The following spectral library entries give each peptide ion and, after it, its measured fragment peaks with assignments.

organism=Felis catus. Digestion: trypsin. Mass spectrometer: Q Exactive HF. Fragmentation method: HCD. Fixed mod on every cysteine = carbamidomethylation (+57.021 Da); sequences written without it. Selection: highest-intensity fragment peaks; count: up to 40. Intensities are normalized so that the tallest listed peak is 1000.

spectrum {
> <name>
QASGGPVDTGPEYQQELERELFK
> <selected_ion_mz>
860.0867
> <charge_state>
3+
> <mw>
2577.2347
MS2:
> {120.081, 236} <imm(F)>
> {127.087, 212} <GP-28 internal>
> {129.102, 428} <y1-18>
> {129.439, 101}
> {130.086, 254} <y1-17>
> {136.075, 643} <imm(Y)>
> {147.112, 131} <y1>
> {150.681, 99}
> {154.097, 202}
> {155.082, 923} <GP internal>
> {158.600, 115}
> {169.133, 1000} <PV-28 internal>
> {172.107, 634} <a2>
> {182.091, 124} <b2-18>
> {197.127, 204} <PV internal>
> {200.102, 225} <b2>
> {212.101, 125} <GGP internal>
> {214.155, 105}
> {220.352, 106}
> {226.153, 111}
> {227.102, 220} <PE internal>
> {252.098, 167}
> {270.103, 121} <b3-17>
> {281.124, 116}
> {294.179, 479} <y2>
> {309.118, 219}
> {312.155, 453} <PVD internal>
> {356.153, 133}
> {383.161, 172} <b5-18>
> {384.150, 220} <b5-17>
> {692.402, 188} <y5>
> {933.974, 241} <y15^2>
> {934.522, 244} <y7>
> {1046.493, 138}
> {1063.568, 197} <y8>
> {1191.620, 463} <y9>
> {1319.678, 178} <y10>
> {1482.771, 214} <y11>
> {1708.813, 143} <y13>
> {1765.872, 163} <y14>
}
How sure: firm, 99%

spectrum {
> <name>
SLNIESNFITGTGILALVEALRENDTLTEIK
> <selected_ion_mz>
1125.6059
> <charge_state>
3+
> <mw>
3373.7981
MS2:
> {260.196, 344} <y2>
> {313.113, 114}
> {315.165, 1000} <b3>
> {349.148, 202} <SNF internal>
> {357.176, 147} <NIE internal>
> {371.229, 125} <y3-18>
> {400.254, 204} <a4>
> {428.250, 222} <b4>
> {444.209, 106} <NIES internal>
> {478.194, 131} <ESNF internal>
> {490.285, 281} <y4>
> {557.290, 102} <b5>
> {591.272, 107}
> {596.339, 119}
> {704.422, 317} <y6>
> {905.434, 125} <b8>
> {1050.083, 131}
> {1128.640, 143} <y21^2>
> {1129.121, 298}
> {1179.163, 292} <y22^2>
> {1179.652, 595}
> {1235.715, 116} <y23^2>
> {1236.197, 360}
> {1402.739, 109} <y12>
> {1403.751, 123} <y12+i>
> {1410.255, 292}
> {1474.774, 205}
> {1531.791, 159} <y13>
> {1532.811, 193}
> {1630.847, 175} <y14>
> {1743.945, 165} <y15>
> {1744.954, 197} <b17>
> {1814.992, 193} <y16>
> {1815.985, 279} <y16+i>
> {1928.080, 203} <y17>
> {1929.068, 278} <y17+i>
> {2098.120, 113}
> {2099.171, 189}
> {2257.229, 128}
> {2358.264, 202}
}
How sure: firm, 99%

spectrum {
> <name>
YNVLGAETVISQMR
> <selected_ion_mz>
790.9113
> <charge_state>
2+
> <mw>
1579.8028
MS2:
> {110.072, 144}
> {112.434, 34}
> {120.081, 222}
> {129.067, 38} <GA internal>
> {129.102, 171}
> {130.086, 53}
> {136.075, 597} <imm(Y)>
> {145.097, 385}
> {147.112, 156}
> {169.134, 176}
> {173.092, 260}
> {175.119, 206} <y1>
> {185.164, 86} <VL-28 internal>
> {197.128, 143}
> {201.122, 56} <TV internal>
> {207.113, 42}
> {211.144, 52}
> {213.086, 44} <ET-18 internal>
> {213.159, 42} <VL internal>
> {214.118, 85} <NV internal>
> {223.636, 40}
> {231.098, 60} <ET internal>
> {233.092, 65}
> {244.894, 38}
> {261.087, 135} <b2-17>
> {278.112, 1000} <b2>
> {294.184, 46}
> {341.188, 46}
> {377.180, 223} <b3>
> {381.213, 48}
> {421.151, 40}
> {521.250, 50} <y4>
> {634.331, 167} <y5>
> {834.440, 90} <y7>
> {915.421, 46}
> {963.491, 147} <y8>
> {1034.516, 188} <y9>
> {1091.553, 699} <y10>
> {1204.635, 418} <y11>
> {1279.798, 46}
}
How sure: firm, 99%

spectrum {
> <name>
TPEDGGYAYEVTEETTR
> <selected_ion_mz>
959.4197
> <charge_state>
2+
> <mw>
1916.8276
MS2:
> {136.075, 222} <imm(Y)>
> {186.450, 204}
> {199.107, 448} <b2>
> {227.101, 353} <PE internal>
> {230.873, 175}
> {342.129, 425} <PED internal>
> {385.999, 196}
> {736.350, 432} <y6>
> {835.429, 324} <y7>
> {964.461, 402} <y8>
> {1127.512, 901} <y9>
> {1198.556, 1000} <y10>
> {1361.613, 221} <y11>
> {1418.641, 318} <y12>
> {1475.664, 268} <y13>
> {1476.686, 283}
> {1590.672, 301} <y14>
> {1591.700, 342}
}
How sure: firm, 99%

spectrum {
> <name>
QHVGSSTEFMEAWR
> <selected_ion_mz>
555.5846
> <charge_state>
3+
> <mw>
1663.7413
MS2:
> {84.045, 184} <imm(E-18)>
> {84.081, 55}
> {86.097, 625}
> {101.071, 47} <a1>
> {102.055, 200} <imm(E)>
> {104.053, 110} <imm(M)>
> {110.071, 430} <imm(H)>
> {112.087, 36} <imm(R-17)>
> {120.081, 1000} <imm(F)>
> {129.102, 109}
> {130.048, 29}
> {136.076, 228}
> {147.112, 30}
> {159.091, 90} <imm(W)>
> {175.119, 256} <y1>
> {182.081, 41}
> {183.112, 39}
> {199.179, 37}
> {203.117, 35}
> {208.205, 165}
> {215.140, 39}
> {233.165, 159}
> {248.114, 48} <b2-18>
> {249.097, 137} <b2-17>
> {265.116, 31}
> {266.122, 88} <b2>
> {272.171, 44}
> {293.112, 55}
> {348.165, 37} <b3-17>
> {361.195, 55} <y2>
> {365.189, 31} <b3>
> {405.186, 35} <b4-17>
> {416.262, 43}
> {432.235, 167} <y3>
> {561.274, 185} <y4>
> {619.363, 49}
> {692.314, 213} <y5>
> {736.348, 98}
> {839.381, 42} <y6>
> {849.432, 93}
}
How sure: firm, 99%